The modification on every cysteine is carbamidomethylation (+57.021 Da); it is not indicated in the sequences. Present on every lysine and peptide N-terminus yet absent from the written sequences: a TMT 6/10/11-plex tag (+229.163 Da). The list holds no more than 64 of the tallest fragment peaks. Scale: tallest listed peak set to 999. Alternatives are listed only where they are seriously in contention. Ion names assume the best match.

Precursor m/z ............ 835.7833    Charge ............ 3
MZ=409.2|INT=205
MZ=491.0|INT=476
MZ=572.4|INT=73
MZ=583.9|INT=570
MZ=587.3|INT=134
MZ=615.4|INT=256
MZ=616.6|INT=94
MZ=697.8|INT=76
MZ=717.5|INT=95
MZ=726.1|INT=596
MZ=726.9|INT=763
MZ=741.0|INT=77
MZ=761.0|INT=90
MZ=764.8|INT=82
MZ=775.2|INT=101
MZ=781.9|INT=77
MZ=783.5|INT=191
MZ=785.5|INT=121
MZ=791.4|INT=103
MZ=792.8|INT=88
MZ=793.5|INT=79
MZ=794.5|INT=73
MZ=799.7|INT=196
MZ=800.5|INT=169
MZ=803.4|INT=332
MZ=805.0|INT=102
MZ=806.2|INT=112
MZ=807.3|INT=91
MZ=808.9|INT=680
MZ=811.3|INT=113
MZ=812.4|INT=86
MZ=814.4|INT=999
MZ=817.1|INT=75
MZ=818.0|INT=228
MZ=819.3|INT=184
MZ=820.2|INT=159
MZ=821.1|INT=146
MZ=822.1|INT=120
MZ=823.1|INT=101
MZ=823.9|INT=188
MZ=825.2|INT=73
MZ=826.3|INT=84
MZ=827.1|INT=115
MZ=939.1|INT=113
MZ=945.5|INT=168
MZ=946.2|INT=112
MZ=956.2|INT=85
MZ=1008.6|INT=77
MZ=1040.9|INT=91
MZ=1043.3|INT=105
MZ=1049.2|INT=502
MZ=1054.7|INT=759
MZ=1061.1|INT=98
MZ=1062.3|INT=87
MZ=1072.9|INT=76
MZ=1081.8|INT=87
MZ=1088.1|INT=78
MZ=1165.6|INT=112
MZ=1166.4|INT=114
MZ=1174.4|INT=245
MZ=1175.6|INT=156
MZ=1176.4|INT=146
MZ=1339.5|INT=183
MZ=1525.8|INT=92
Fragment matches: 409.2: y3 +FSR | 491.0: y6 2+ +VKD | 583.9: y8 2+ +AD | 697.8: y10 2+ +ID | 726.9: y11 2+ +G | 946.2: y15 2+ | 1088.1: y18 2+ +NGL | 615.4: b4 | 811.3: b6 +PV | 1054.7: b8 +QN[+0.9840] | 1339.5: b11 +GID | 1525.8: b13 +AD | 1049.2: b16 2+ +VKD | 717.5: y11-H2O 2+ | 1166.4: b18 2+ or y8 | 616.6: b4 isotope
Possible identities:
1. TNGLPVQN[+0.9840]GIDADVKDFSR, 80%
2. TN[+0.9840]GLPVQNGIDADVKDFSR, 15%
These differ only in where the modification sits.
Protein match: Pumilio homolog 1 (PUM1, Q14671) | Location: 279-297 | Species: Homo sapiens | Observed mass: 2504.328 Da

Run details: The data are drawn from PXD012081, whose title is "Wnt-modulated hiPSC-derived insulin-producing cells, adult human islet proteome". The material is from Homo sapiens. Recorded for this sample: run type: fraction series; material: hiPSC-derived pancreatic endocrine cells and adult pancreatic islets (mixed in TMT pool); extract: basic pH reversed-phase peptide fraction. Proteins were subjected to digestion with trypsin. Precursors were fragmented using CID; instrument: Orbitrap Fusion. Fragment masses are of low resolution, good to about 0.5 m/z.